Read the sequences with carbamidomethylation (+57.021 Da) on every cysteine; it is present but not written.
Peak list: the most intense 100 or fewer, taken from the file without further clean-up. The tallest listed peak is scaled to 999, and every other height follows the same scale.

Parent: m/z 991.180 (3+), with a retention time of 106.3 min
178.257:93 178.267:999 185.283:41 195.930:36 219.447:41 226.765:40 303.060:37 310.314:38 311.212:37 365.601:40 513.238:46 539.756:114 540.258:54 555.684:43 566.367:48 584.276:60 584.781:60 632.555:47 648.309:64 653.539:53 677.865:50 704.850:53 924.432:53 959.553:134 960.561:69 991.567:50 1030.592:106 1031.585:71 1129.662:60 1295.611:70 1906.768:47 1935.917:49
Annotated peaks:
y8 959.553
y9 +A 1030.592
y10 +V 1129.662
b9 924.432
b13 1295.611
y8 13C 960.561
Rank 1: APEGEETPLTAAQLFSEAVAPLIVQDFK
Assignment confidence: about even

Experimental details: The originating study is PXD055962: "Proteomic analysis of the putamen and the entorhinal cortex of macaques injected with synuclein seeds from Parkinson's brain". The sample: organism: Papio (baboon). Enzyme used for proteolysis: trypsin. Fragmentation: HCD; instrument: Orbitrap Fusion Lumos.